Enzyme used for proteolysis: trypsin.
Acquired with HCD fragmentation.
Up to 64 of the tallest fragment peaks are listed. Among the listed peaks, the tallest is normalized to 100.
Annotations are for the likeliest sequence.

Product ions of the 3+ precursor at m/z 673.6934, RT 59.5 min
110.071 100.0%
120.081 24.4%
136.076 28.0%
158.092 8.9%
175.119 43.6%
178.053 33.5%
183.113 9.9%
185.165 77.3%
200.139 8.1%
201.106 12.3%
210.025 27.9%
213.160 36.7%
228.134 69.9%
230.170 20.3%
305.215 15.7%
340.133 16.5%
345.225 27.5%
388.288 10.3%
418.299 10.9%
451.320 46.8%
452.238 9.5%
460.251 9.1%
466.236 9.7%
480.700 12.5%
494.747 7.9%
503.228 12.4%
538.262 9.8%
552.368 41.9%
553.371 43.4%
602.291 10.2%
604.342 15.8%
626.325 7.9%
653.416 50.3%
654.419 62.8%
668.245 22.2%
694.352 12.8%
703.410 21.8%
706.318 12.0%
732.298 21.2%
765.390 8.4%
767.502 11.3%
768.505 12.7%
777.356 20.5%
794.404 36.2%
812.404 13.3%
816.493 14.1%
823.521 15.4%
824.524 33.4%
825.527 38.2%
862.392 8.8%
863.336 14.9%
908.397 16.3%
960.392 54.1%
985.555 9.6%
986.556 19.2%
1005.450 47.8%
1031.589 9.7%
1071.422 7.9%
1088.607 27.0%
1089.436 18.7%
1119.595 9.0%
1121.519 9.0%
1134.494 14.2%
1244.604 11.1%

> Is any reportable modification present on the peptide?
Yes, it is modified: a TMTpro tag on the N-terminus and carbamidomethylation on C2.

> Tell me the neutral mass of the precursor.
2018.058 Da. Working: subtract the proton mass 1.00728 from the m/z, then multiply by 3.

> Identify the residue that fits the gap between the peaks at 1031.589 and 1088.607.
The match is glycine (G): gap 57.018, residue mass 57.021.

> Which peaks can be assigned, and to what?
| m/z | ion |
|---|---|
| 175.119 | y1 +R |
| 604.342 | y5 |
| 703.410 | y6 +V |
| 816.493 | y7 +L |
| 1031.589 | y9 +SQ |
| 1088.607 | y10 +G |
| 418.299 | b1 +(tmtpro)-L |
| 794.404 | b4 +C(cam)TD |
| 466.236 | b5^2 +H |
| 494.747 | b6^2 +G |
| 538.262 | b7^2 +S |
| 602.291 | b8^2 +Q |
| 158.092 | y1-NH3 |
| 110.071 | immonium H |
| 305.215 | cleaved tag |

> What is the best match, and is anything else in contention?
(tmtpro)-LC(cam)TDHGSQLVTITNR [0.99]

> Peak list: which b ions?
b1, b4, b5, b6, b7 and b8.